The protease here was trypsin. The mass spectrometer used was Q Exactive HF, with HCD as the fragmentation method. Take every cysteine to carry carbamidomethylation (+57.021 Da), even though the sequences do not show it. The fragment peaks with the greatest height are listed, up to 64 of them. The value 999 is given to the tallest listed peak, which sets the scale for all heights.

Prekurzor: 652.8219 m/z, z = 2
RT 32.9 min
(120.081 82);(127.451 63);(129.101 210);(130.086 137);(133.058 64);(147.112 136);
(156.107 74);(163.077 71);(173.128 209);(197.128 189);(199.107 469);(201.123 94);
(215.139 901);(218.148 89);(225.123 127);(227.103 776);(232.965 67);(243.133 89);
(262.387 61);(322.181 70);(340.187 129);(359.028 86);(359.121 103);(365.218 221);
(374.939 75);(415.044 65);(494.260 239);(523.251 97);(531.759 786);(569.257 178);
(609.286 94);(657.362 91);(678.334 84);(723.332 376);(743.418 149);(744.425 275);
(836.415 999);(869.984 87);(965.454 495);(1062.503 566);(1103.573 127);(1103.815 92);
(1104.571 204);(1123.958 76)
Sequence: ELPELNDEFAK
Reliability: 0.99
Modifications: none
Monoisotopic mass: 1303.6296 Da
Precursor error: -0.3 ppm
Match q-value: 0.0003
Measured neutral mass: 1303.629 Da
Residues whose order the peaks leave open: E1-L2
Peak assignments: 836.415 is y7 | 215.139 is a2 | 531.759 is y9^2 | 227.103 is internal PE | 1062.503 is y9 | 965.454 is y8 | 199.107 is internal PE-CO | 723.332 is y6 | 494.260 is y4 | 365.218 is y3 | 129.101 is y1-H2O | 569.257 is internal PELND | 130.086 is y1-NH3 | 147.112 is y1 | 340.187 is b3 | 225.123 is b2-H2O | 359.121 is internal NDE | 523.251 is y9-NH3^2 | 201.123 is y2-NH3 | 609.286 is y5 | 243.133 is b2 | 218.148 is y2 | 120.081 is imm. F